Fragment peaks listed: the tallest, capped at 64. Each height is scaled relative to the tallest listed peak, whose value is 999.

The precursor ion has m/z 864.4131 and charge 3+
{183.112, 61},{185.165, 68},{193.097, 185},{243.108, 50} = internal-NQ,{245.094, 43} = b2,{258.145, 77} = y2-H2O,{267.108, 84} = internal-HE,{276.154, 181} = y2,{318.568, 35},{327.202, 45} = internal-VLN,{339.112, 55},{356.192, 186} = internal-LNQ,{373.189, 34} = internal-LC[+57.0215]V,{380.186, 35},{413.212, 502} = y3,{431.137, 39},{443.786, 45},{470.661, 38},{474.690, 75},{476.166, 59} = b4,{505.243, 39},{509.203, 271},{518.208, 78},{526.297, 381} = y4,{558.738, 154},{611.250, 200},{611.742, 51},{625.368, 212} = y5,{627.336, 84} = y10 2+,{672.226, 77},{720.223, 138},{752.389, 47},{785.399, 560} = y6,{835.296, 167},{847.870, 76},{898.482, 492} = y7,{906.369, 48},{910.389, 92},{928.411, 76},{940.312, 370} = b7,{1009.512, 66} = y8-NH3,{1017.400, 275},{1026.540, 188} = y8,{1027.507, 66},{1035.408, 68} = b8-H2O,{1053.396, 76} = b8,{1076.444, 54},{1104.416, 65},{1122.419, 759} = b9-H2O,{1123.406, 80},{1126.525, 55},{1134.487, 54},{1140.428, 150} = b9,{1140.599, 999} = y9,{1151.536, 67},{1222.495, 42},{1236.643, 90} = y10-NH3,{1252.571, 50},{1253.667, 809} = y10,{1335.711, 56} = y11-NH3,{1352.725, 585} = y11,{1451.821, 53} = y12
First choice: M[+15.9949]PC[+57.0215]AE[+57.0215]DYLSVVLNQLC[+57.0215]VLHEK
Probability correct: 40%
Runners-up: M[+15.9949]PC[+57.0215]AED[+57.0215]YLSVVLNQLC[+57.0215]VLHEK (25%); MP[+15.9949]C[+57.0215]AE[+57.0215]DYLSVVLNQLC[+57.0215]VLHEK (5%); anything else (30%)
Too few site-determining ions to place the modification firmly.

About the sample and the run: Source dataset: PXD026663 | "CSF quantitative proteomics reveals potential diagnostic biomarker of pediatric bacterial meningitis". Biological source: Homo sapiens. Label-free proteomics of cerebrospinal fluid from children with bacterial meningitis, viral meningitis and non-infected hospital controls. The aim is to find proteins that distinguish bacterial meningitis from the other groups as diagnostic biomarkers. Sample details: material: cerebrospinal fluid. Digestion: trypsin. Spectra were acquired on Q Exactive. Processing: isotope clusters collapsed and converted to charge 1; other peaks left as measured.